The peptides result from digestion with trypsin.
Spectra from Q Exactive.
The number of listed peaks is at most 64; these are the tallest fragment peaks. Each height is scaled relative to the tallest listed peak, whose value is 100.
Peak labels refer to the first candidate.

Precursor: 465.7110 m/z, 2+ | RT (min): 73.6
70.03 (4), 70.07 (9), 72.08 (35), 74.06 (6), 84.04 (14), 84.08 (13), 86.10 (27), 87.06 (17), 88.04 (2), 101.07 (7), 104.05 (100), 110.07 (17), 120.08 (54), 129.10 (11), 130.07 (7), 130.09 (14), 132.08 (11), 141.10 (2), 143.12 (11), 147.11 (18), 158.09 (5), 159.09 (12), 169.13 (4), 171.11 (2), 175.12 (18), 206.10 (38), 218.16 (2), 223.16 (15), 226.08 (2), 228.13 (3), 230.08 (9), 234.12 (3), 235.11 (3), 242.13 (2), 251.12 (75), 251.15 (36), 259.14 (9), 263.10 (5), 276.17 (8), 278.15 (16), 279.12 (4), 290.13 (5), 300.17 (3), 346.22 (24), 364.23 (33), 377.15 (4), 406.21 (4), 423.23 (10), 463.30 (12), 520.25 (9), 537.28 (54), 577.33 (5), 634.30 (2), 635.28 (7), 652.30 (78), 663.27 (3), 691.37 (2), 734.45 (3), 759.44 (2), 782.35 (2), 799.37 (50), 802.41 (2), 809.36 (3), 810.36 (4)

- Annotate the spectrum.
  * 175.12 = y1 +R
* 276.17 = y2 +T
* 423.23 = y3 +F
* 537.28 = y4 +N
* 652.30 = y5 +D
* 799.37 = y6 +F
* 279.12 = b2 +MF
* 158.09 = y1-NH3
* 259.14 = y2-NH3
* 406.21 = y3-NH3
* 520.25 = y4-NH3
* 634.30 = y5-H2O
* 635.28 = y5-NH3
* 782.35 = y6-NH3
* 251.12 = a2
* 230.08 = internal DN
* 235.11 = internal FD-CO
* 263.10 = internal FD
* 377.15 = internal FDN
* 74.06 = T immonium
* 87.06 = N immonium
* 88.04 = D immonium
* 104.05 = M immonium
* 120.08 = F immonium

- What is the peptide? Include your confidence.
  1) MFDNFTR, almost certain, 99%

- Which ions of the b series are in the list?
  b2.

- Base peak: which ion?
  That's M immonium at m/z 104.05, in other words the immonium ion of methionine.

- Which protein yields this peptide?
  CRYAB (MEDL_63267, A0A8S3VBZ7), residues 60 to 66.

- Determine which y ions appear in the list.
  y1, y2, y3, y4, y5 and y6.